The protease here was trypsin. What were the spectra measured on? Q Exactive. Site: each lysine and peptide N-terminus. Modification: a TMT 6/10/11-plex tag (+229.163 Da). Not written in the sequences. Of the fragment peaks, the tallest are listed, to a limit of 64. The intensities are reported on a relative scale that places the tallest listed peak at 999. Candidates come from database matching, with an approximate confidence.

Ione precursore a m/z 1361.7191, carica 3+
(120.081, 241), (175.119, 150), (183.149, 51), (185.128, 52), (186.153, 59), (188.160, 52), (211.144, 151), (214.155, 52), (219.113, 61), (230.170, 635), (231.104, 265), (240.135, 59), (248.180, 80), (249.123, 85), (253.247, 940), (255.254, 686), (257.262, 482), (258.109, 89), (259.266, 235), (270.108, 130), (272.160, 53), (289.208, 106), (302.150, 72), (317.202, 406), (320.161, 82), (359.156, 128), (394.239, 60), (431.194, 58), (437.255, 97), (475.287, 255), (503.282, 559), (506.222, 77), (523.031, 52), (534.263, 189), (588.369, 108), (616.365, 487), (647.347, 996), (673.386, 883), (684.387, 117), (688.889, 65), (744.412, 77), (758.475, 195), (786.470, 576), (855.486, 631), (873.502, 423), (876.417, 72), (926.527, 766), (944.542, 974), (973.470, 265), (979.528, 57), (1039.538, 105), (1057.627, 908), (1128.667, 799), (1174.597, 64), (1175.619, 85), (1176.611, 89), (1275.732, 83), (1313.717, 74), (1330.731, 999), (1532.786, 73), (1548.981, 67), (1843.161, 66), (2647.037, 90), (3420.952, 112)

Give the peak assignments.
y1 at 175.119, y5 at 534.263, y6 at 647.347, y8 at 876.417, y9 at 973.470, y10 at 1330.731, y12 at 1532.786, y17++ at 1039.538, b1 at 317.202, b2 at 503.282, b3 at 616.365, b4 at 673.386, b5 at 786.470, b6 at 873.502, b7 at 944.542, b8 at 1057.627, b9 at 1128.667, b10 at 1275.732, b6-H2O at 855.486, b7-H2O at 926.527, a1 at 289.208, a2 at 475.287, a3 at 588.369, a5 at 758.475, int(PL-CO) at 183.149, int(AL) at 185.128, int(PL) at 211.144, int(AF) at 219.113, int(FT) at 249.123, int(EQ) at 258.109, int(ISA) at 272.160, int(AFT-H2O) at 302.150, int(AFT) at 320.161, int(TEQ) at 359.156, int(FTEQ) at 506.222, int(DKPN) at 684.387, immonium F at 120.081, tag ion at 230.170

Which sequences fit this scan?
SWLGISALAFTEQIATSPLYTASDKPNDIGNSTR
Assignment confidence: 99%